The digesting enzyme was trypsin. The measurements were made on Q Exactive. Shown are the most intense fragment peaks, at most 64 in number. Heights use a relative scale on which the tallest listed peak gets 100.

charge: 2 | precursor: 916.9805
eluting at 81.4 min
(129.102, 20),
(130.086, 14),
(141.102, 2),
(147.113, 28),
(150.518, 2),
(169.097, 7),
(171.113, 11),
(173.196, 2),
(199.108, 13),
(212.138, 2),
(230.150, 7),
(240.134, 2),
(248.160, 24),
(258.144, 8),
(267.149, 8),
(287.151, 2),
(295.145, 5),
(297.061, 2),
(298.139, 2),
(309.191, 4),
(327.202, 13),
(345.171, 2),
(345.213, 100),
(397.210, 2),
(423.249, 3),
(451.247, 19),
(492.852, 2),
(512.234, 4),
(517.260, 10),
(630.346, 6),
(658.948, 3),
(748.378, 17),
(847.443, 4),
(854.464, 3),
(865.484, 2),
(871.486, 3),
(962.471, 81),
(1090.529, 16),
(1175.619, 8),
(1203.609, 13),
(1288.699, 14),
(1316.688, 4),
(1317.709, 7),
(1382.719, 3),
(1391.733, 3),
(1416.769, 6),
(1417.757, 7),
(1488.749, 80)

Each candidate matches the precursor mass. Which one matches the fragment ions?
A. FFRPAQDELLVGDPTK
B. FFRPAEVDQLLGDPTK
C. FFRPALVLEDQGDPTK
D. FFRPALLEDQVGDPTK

B fits best.

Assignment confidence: 99%
Peaks accounted for: [(129.102, "y1-H2O"), (130.086, "y1-NH3"), (141.102, "internal-PA-CO"), (147.113, "y1"), (169.097, "internal-PA"), (171.113, "internal-LG"), (199.108, "internal-PT"), (230.150, "y2-H2O"), (248.160, "y2"), (267.149, "a2"), (295.145, "b2"), (298.139, "internal-PAE"), (327.202, "y3-H2O"), (345.213, "y3"), (397.210, "internal-PAEV"), (423.249, "a3"), (451.247, "b3"), (512.234, "internal-PAEVD"), (517.260, "y5"), (630.346, "y6"), (748.378, "b6"), (847.443, "b7"), (854.464, "y8-NH3"), (871.486, "y8"), (962.471, "b8"), (1090.529, "b9"), (1175.619, "a10"), (1203.609, "b10"), (1288.699, "a11"), (1316.688, "b11"), (1382.719, "y13"), (1488.749, "b13")]